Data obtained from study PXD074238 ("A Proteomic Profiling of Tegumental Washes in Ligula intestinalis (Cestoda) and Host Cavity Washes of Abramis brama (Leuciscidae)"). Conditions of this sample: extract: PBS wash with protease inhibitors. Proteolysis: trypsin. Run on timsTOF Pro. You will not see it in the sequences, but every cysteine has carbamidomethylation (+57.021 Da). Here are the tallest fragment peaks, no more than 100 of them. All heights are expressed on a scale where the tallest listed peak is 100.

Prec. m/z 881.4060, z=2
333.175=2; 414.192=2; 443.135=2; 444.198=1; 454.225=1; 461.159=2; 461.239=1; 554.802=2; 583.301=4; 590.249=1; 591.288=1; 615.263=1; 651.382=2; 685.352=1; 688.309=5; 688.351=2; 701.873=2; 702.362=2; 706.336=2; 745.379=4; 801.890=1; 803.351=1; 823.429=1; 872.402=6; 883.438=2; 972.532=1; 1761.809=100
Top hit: [+27.9949]-DESTKVDEAQAVQDAK
Confidence: very low
Peak labels: 872.402 = prec-H2O 2+ | 688.309 = b6 | 745.379 = y14 2+ | 333.175 = y3 | 461.159 = b4 | 701.873 = y13 2+ | 443.135 = b4-H2O | 706.336 = b13-H2O 2+ | 803.351 = b7 | 461.239 = y4